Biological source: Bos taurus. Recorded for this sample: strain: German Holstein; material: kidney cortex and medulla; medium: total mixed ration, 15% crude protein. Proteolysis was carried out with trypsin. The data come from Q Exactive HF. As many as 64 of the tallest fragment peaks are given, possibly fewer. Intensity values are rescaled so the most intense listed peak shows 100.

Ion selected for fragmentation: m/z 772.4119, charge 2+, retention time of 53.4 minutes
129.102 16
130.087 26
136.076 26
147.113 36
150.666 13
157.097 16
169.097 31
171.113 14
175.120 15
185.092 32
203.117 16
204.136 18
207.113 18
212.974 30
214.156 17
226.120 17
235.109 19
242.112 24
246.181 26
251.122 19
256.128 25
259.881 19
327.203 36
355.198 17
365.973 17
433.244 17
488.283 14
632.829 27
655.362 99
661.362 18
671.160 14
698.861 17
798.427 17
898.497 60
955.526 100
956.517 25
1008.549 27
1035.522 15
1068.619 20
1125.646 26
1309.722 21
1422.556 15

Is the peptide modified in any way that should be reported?
The answer is no.

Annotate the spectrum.
147.113 -> y1, 204.136 -> y2, 488.283 -> y5, 898.497 -> y9, 955.526 -> y10, 1068.619 -> y11, 1125.646 -> y12, 1309.722 -> y14, 655.362 -> y14++, 235.109 -> b2, 129.102 -> y1-H2O, 130.087 -> y1-NH3, 207.113 -> a2, 157.097 -> internal-PS-CO, 169.097 -> internal-AP, 171.113 -> internal-GL, 185.092 -> internal-PS, 226.120 -> internal-GPA, 256.128 -> internal-APS, 355.198 -> internal-PSGL, 136.076 -> Imm-Y

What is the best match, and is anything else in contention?
YAPSGLGPALEGNLGK
Probability: 0.99

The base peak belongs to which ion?
The signal at m/z 955.526 corresponds to y10, namely the last 10 residues (GPALEGNLGK), charge 1+.